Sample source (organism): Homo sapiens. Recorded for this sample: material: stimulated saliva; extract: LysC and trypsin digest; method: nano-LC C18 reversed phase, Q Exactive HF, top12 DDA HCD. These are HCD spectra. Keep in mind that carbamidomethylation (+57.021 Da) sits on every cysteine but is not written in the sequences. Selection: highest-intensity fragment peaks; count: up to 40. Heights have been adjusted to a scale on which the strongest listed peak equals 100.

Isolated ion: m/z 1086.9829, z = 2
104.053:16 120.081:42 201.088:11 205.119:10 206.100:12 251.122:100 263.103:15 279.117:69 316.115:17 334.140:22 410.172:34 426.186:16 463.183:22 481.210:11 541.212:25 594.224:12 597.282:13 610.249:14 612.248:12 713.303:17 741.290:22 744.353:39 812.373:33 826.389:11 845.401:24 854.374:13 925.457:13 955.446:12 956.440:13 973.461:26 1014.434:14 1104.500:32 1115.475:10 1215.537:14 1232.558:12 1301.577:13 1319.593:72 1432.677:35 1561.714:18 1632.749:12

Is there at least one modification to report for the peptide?
No modification to report.

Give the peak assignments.
205.119	y2
744.353	y7
845.401	y8
973.461	y9
1104.500	y10
1232.558	y11
1319.593	y12
1432.677	y13
1561.714	y14
1632.749	y15
279.117	b2
426.186	b3
541.212	b4
612.248	b5
741.290	b6
854.374	b7
955.446	y9-H2O
956.440	y9-NH3
1215.537	y11-NH3
1301.577	y12-H2O
251.122	a2
201.088	int. AE
263.103	int. FD
316.115	int. DAE
334.140	int. FDA
410.172	int. FFD
463.183	int. FDAE
481.210	int. FFDA
104.053	M immonium
120.081	F immonium

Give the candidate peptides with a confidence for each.
MFFDAELSQMQTHVSDTSV
Certainty: 0.99

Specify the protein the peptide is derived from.
Keratin, type II cytoskeletal 5 (KRT5, P13647), residues 305 to 323.

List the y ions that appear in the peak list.
y2, y7, y8, y9, y10, y11, y12, y13, y14 and y15.

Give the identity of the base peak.
You are looking at a2 at m/z 251.122, which corresponds to the first 2 residues (MF), charge 1+, minus CO.

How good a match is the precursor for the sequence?
The calculated m/z comes out at 1086.9825, for an error of +0.4 ppm.